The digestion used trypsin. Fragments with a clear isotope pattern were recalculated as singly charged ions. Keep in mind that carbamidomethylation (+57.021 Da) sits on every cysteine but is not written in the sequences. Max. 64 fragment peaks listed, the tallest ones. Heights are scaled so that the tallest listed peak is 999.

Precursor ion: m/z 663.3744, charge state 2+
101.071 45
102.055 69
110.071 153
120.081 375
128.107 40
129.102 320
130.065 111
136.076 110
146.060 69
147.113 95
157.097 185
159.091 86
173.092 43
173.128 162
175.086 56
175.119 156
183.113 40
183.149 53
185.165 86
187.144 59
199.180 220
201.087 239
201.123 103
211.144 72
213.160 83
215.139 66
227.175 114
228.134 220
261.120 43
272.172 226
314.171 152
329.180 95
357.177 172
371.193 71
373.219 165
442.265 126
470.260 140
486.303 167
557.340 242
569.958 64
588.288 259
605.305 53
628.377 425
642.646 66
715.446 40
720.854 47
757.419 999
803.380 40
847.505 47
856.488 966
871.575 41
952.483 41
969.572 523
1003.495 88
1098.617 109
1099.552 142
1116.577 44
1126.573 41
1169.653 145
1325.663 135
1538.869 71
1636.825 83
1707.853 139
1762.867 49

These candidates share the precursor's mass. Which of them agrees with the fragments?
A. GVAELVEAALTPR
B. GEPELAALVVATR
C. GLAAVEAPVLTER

GVAELVEAALTPR, listed as A.

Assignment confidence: almost certain
Peaks accounted for: E immonium 102.055; a2 129.102; b2 157.097; internal AE-CO 173.092; y1 175.119; internal LV-CO 185.165; internal LT-CO 187.144; internal AE 201.087; internal LV 213.160; internal LT 215.139; b3 228.134; y2 272.172; internal AEL 314.171; a4 329.180; b4 357.177; internal VEAA 371.193; y3 373.219; a5 442.265; b5 470.260; y4 486.303; y5 557.340; y6 628.377; y7 757.419; y8 856.488; y9 969.572; y10 1098.617; y11 1169.653